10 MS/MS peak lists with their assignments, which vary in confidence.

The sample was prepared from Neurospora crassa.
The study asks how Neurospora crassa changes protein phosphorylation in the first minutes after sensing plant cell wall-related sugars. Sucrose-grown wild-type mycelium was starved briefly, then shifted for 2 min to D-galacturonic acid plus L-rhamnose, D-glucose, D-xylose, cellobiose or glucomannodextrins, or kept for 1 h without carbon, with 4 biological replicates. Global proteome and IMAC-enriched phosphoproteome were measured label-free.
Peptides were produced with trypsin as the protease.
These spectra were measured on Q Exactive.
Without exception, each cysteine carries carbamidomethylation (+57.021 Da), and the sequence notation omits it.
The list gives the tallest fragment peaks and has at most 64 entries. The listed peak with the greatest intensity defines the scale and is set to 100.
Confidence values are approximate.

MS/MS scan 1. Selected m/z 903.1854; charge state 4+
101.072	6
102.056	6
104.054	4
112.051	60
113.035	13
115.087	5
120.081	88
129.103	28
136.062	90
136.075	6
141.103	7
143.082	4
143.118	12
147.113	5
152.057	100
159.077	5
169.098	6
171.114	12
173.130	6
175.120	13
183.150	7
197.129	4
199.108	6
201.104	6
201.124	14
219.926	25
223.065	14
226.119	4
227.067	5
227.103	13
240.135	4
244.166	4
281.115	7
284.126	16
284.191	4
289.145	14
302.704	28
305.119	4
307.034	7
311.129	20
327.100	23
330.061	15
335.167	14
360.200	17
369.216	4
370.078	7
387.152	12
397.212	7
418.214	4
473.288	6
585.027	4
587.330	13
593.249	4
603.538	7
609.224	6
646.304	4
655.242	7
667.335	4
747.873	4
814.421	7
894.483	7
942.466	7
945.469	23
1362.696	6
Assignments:
m/z 175.120: y1 +R
m/z 360.200: y4 +GAG
m/z 473.288: y5 +I
m/z 587.330: y6 +N
m/z 894.483: y9 +GHL
m/z 814.421: y24^3
m/z 159.077: b2 +SA
m/z 1362.696: y14-98
m/z 945.469: y19-98^2
m/z 284.126: internal-PEG
m/z 397.212: internal-GLPE
m/z 102.056: imm(E)
m/z 104.054: imm(M)
m/z 120.081: imm(F)
Proposed sequence: SATGFSELEASSLAVGLPEGLMGNS(ph)EVGHLNIGAGR as its M+2 isotope
Confidence in the match: moderate
Runners-up: none found

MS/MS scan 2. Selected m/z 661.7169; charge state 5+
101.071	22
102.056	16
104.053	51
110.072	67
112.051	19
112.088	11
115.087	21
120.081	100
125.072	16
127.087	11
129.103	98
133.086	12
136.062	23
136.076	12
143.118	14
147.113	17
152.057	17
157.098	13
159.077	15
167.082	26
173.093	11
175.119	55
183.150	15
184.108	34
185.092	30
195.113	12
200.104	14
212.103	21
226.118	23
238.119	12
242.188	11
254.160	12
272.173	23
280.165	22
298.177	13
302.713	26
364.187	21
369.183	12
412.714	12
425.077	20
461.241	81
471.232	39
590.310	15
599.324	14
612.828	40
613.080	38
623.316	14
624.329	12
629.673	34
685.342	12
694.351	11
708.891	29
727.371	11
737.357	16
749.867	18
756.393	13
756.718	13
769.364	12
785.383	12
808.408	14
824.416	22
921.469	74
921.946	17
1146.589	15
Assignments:
m/z 175.119: y1 +R
m/z 590.310: y5
m/z 727.371: y6 +H
m/z 364.187: y6^2
m/z 824.416: y7 +P
m/z 412.714: y7^2
m/z 921.469: y8 +P
m/z 461.241: y8^2
m/z 1146.589: y10 +PQ
m/z 212.103: b2 +NP
m/z 737.357: b8
m/z 184.108: a2
m/z 280.165: internal-PSL-18
m/z 298.177: internal-PSL
m/z 101.071: imm(Q)
m/z 104.053: imm(M)
m/z 110.072: imm(H)
m/z 112.088: imm(R-17)
m/z 136.076: imm(Y)
Proposed sequence: NPPSAAQAAMPSLKPYHTQS(ph)PQPPHMNVAR as its M+1 isotope
Confidence in the match: weak
Runners-up: NPPSAAQAAMPS(ph)LKPYHTQSPQPPHMNVAR as its M+1 isotope, very weak; NPPSAAQAAMPSLKPY(ph)HTQSPQPPHMNVAR as its M+1 isotope, very weak; NPPSAAQAAMPSLKPYHT(ph)QSPQPPHMNVAR as its M+1 isotope, very weak

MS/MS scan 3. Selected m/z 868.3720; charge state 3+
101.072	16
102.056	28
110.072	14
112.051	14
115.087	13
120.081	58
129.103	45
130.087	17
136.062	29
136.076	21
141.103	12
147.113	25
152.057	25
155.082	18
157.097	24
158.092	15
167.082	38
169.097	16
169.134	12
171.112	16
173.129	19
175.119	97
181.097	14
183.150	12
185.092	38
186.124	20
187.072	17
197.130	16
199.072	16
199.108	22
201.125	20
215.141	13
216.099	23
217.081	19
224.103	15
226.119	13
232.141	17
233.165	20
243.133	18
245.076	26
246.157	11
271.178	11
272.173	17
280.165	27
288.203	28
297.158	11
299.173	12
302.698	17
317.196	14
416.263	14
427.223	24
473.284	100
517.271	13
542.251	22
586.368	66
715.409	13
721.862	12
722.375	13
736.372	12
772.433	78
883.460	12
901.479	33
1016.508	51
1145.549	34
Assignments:
m/z 175.119: y1 +R
m/z 288.203: y2 +L
m/z 416.263: y3 +Q
m/z 473.284: y4 +G
m/z 586.368: y5 +I
m/z 715.409: y6 +E
m/z 772.433: y7 +G
m/z 901.479: y8 +E
m/z 1016.508: y9 +D
m/z 1145.549: y10 +E
m/z 721.862: y13^2 +PSL
m/z 217.081: b2 +TN(deam)
m/z 158.092: y1-17
m/z 271.178: y2-17
m/z 883.460: y8-18
m/z 199.072: b2-18
m/z 299.173: internal-IGQ
m/z 427.223: internal-PSLE
m/z 542.251: internal-PSLED
m/z 101.072: imm(Q)
m/z 102.056: imm(E)
Proposed sequence: TN(deam)GDS(ph)TESSSLPSLEDEGEIGQLR as its M+1 isotope
Confidence in the match: moderate
Runners-up: none found

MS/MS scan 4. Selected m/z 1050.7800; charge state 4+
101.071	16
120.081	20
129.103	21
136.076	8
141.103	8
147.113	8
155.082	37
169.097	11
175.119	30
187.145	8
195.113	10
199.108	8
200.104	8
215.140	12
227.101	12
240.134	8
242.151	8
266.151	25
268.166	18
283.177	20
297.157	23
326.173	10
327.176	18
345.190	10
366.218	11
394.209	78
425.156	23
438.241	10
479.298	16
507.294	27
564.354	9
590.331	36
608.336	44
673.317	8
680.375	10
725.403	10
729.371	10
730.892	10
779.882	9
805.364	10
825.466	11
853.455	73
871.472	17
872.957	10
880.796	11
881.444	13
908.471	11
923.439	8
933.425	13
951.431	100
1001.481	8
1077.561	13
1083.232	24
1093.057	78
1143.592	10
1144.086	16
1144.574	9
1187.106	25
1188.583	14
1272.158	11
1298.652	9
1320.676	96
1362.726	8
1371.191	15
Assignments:
m/z 175.119: y1 +R
m/z 1077.561: y10
m/z 1362.726: y13 +PTS
m/z 872.957: y16^2 +PER
m/z 908.471: y17^2 +A
m/z 1093.057: y21^2
m/z 1143.592: y22^2 +T
m/z 1187.106: y23^2 +S
m/z 1272.158: y25^2 +GL
m/z 1320.676: y26^2 +P
m/z 880.796: y26^3
m/z 1371.191: y27^2 +T
m/z 1083.232: y32^3
m/z 425.156: b3 +SRT(ph)
m/z 951.431: b8
m/z 729.371: b13^2
m/z 779.882: b14^2 +T
m/z 327.176: b3-98
m/z 725.403: b7-98
m/z 805.364: b7-18
m/z 853.455: b8-98
m/z 933.425: b8-18
m/z 680.375: b13-98^2
m/z 730.892: b14-98^2
m/z 923.439: a8
m/z 141.103: internal-PA-28
m/z 155.082: internal-PG
m/z 169.097: internal-PA
m/z 187.145: internal-TL-28
m/z 195.113: internal-PP
m/z 199.108: internal-TP
m/z 200.104: internal-AQ
m/z 215.140: internal-TL
m/z 242.151: internal-LQ
m/z 266.151: internal-PPA
m/z 268.166: internal-PGL
m/z 297.157: internal-PAQ
m/z 394.209: internal-QPPA
m/z 507.294: internal-PPAQL
m/z 101.071: imm(Q)
m/z 120.081: imm(F)
m/z 1144.086: y22^2 13C
Proposed sequence: SRT(ph)PSTLQPPAQLTPGLSTPGNTAPERPTSGLGLESFAQR as its M+2 isotope
Confidence in the match: weak
Runners-up: S(ph)RTPSTLQPPAQLTPGLSTPGNTAPERPTSGLGLESFAQR as its M+2 isotope, very weak; SRTPS(ph)TLQPPAQLTPGLSTPGNTAPERPTSGLGLESFAQR as its M+2 isotope, very weak

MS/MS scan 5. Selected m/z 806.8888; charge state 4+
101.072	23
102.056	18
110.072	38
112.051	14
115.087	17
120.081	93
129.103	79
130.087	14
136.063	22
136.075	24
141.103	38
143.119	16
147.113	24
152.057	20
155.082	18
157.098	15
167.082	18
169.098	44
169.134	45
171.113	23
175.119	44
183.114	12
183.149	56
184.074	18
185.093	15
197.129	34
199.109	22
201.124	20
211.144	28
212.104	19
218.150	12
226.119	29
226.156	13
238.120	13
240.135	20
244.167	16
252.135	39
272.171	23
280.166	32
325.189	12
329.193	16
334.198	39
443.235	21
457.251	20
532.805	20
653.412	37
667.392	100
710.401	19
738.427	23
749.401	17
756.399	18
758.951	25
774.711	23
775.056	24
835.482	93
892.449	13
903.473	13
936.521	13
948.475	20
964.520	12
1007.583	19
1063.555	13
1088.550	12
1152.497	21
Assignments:
m/z 175.119: y1 +R
m/z 272.171: y2 +P
m/z 329.193: y3 +G
m/z 457.251: y4 +Q
m/z 667.392: y6 +PI
m/z 334.198: y6^2
m/z 738.427: y7 +A
m/z 835.482: y8 +P
m/z 936.521: y9 +T
m/z 948.475: y17^2
m/z 199.109: b2-17
m/z 756.399: b7-98
m/z 903.473: b8-98
m/z 101.072: imm(Q)
m/z 102.056: imm(E)
m/z 120.081: imm(F)
Proposed sequence: KSS(ph)RVTDFPTEDDRPS(ph)LPVTPAPIQGPR as its M+1 isotope
Confidence in the match: very weak
Runners-up: KS(ph)SRVTDFPTEDDRPS(ph)LPVTPAPIQGPR as its M+1 isotope, very weak; KSSRVT(ph)DFPTEDDRPS(ph)LPVTPAPIQGPR as its M+1 isotope, very weak

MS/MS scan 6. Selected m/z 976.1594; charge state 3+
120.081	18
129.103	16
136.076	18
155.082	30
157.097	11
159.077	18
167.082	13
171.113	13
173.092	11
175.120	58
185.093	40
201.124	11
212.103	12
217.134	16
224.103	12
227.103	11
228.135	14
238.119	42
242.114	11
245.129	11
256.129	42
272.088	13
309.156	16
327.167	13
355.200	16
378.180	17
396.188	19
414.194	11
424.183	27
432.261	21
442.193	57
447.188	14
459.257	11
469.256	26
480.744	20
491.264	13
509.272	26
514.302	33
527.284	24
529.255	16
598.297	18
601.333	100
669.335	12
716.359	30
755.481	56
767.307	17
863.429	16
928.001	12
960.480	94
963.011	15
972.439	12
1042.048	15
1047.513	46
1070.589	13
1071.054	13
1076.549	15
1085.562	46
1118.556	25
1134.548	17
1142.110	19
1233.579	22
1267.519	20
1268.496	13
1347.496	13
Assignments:
m/z 175.120: y1 +R
m/z 432.261: y4 +SGL
m/z 755.481: y7 +PLL
m/z 1047.513: y20^2
m/z 1134.548: y22^2 +SS
m/z 171.113: b2 +LG
m/z 963.011: y19-98^2
m/z 1042.048: y21-98^2
m/z 1085.562: y22-98^2
m/z 1142.110: y23-98^2
m/z 355.200: b4-18
m/z 527.284: b6-18
Proposed sequence: LGTTTAISSAASSPTSETRPSS(ph)PLLSGLR as its M+1 isotope
Confidence in the match: weak
Runners-up: LGTTTAISSAASS(ph)PTSETRPSSPLLSGLR as its M+1 isotope, very weak; LGTTTAISSAASSPTSETRPS(ph)SPLLSGLR as its M+1 isotope, very weak; LGTTTAISSAASSPTS(ph)ETRPSSPLLSGLR as its M+1 isotope, very weak

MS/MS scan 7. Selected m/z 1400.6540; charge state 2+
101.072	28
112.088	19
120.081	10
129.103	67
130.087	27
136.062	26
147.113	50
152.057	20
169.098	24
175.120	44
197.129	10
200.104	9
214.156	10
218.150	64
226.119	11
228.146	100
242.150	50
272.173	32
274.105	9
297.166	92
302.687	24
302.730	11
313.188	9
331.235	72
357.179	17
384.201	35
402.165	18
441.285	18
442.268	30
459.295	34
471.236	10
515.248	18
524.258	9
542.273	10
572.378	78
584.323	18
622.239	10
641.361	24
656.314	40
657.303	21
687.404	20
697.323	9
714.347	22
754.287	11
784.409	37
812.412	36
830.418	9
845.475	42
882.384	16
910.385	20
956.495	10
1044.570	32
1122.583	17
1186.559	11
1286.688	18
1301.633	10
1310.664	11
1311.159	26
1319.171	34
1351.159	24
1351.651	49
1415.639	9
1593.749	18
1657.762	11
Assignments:
m/z 147.113: y1 +K
m/z 218.150: y2 +A
m/z 331.235: y3 +I
m/z 459.295: y4 +Q
m/z 572.378: y5 +L
m/z 687.404: y6 +D
m/z 845.475: y8 +GT
m/z 1044.570: y10 +AQ
m/z 1286.688: y12 +LE
m/z 228.146: b2 +RA
m/z 754.287: b7
m/z 910.385: b9 +GV
m/z 129.103: y1-18
m/z 130.087: y1-17
m/z 441.285: y4-18
m/z 442.268: y4-17
m/z 297.166: b3-98
m/z 384.201: b4-98
m/z 471.236: b5-98
m/z 542.273: b6-98
m/z 622.239: b6-18
m/z 656.314: b7-98
m/z 1186.559: b12-98
m/z 1415.639: b14-98
m/z 1657.762: b16-98
m/z 882.384: a9
m/z 1351.159: prec-98^2
m/z 200.104: internal-AQ
m/z 214.156: internal-LQ-28
m/z 242.150: internal-LQ
m/z 274.105: internal-GTD
m/z 313.188: internal-QIA
m/z 357.179: internal-DLQ
m/z 402.165: internal-QGTD
m/z 101.072: imm(Q)
m/z 112.088: imm(R-17)
m/z 1351.651: prec-98^2 13C
Proposed sequence: RAS(ph)SSANGVM(ox)NINDLEAQGTDLQIAK as its M+1 isotope
Confidence in the match: moderate
Runners-up: RASS(ph)SANGVM(ox)NINDLEAQGTDLQIAK as its M+1 isotope, very weak; RASSS(ph)ANGVM(ox)NINDLEAQGTDLQIAK as its M+1 isotope, very weak

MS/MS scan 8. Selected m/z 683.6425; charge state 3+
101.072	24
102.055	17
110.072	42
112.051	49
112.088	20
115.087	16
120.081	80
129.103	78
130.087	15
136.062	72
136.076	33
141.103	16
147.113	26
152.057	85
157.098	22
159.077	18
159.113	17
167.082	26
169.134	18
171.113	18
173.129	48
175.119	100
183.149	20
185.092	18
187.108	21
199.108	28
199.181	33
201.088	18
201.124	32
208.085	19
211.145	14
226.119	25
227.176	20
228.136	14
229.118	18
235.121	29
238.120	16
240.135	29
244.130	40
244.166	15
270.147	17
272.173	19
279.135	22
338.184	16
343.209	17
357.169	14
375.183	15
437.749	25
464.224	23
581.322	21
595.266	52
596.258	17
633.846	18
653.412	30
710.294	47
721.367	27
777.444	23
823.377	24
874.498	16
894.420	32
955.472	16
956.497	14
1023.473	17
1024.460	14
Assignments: -
Proposed sequence: no confident match

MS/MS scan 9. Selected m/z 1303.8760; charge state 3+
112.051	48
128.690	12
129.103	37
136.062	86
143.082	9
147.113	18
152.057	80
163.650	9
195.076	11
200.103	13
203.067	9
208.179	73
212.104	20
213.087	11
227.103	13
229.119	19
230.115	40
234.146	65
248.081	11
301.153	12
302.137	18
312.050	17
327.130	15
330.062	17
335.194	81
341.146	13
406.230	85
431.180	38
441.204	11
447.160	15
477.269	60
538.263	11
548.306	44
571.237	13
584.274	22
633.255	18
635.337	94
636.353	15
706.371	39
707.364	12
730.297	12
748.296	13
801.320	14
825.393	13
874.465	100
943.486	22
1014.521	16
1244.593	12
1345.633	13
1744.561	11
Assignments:
m/z 147.113: y1 +K
m/z 234.146: y2 +S
m/z 335.194: y3 +T
m/z 406.230: y4 +A
m/z 477.269: y5 +A
m/z 548.306: y6 +A
m/z 635.337: y7 +S
m/z 706.371: y8 +A
m/z 874.465: y10 +PA
m/z 203.067: b2 +SD
m/z 302.137: b3 +V
m/z 431.180: b4 +E
m/z 633.255: b6 +MA
m/z 748.296: b7 +D
m/z 129.103: y1-18
m/z 943.486: y11-98
m/z 1014.521: y12-98
m/z 1244.593: y14-98
m/z 1345.633: y15-98
m/z 801.320: b8-18
m/z 143.082: internal-AA
m/z 200.103: internal-AQ
m/z 212.104: internal-QT-18
m/z 227.103: internal-PE
m/z 229.119: internal-VE
m/z 230.115: internal-QT
m/z 301.153: internal-AQT
m/z 584.274: internal-PESAAQ
Proposed sequence: SDVEMADASAAQT(ph)PAPESAAQTQQTDDAS(ph)PAASAAATSK as its M+1 isotope
Confidence in the match: moderate
Runners-up: SDVEMADAS(ph)AAQTPAPESAAQTQQTDDAS(ph)PAASAAATSK as its M+1 isotope, very weak

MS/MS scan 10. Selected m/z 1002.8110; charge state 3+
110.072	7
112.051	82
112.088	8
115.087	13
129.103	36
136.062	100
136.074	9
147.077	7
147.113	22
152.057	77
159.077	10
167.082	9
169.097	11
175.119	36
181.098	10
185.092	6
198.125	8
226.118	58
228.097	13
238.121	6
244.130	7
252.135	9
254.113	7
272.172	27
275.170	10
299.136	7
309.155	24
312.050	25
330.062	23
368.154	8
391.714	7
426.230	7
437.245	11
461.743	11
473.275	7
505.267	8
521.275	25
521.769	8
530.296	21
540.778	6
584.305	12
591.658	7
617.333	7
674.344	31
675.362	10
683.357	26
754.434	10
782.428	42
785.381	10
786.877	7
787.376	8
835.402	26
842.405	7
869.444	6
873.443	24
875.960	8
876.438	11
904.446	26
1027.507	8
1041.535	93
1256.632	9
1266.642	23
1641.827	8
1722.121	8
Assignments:
m/z 147.113: y1 +K
m/z 275.170: y3 +GA
m/z 473.275: y5 +PT
m/z 530.296: y6 +G
m/z 617.333: y7 +S
m/z 674.344: y8 +G
m/z 873.443: y10 +AQ
m/z 1041.535: y12 +PA
m/z 521.275: y12^2
m/z 1266.642: y14 +PQ
m/z 835.402: y19^2
m/z 683.357: b7
m/z 782.428: b8 +V
m/z 391.714: b8^2
m/z 129.103: y1-18
m/z 785.381: y9-17
m/z 426.230: b9-98^2
m/z 461.743: b10-98^2
m/z 505.267: b11-98^2
m/z 540.778: b12-98^2
m/z 584.305: b13-98^2
m/z 754.434: a8
m/z 299.136: internal-GSGP
m/z 112.088: imm(R-17)
Proposed sequence: RGQQAAAVS(ph)ASASASGSATPQPAAQGSGPTGAK as its M+1 isotope
Confidence in the match: weak
Runners-up: RGQQAAAVSAS(ph)ASASGSATPQPAAQGSGPTGAK as its M+1 isotope, very weak; RGQQAAAVSASASASGSAT(ph)PQPAAQGSGPTGAK as its M+1 isotope, very weak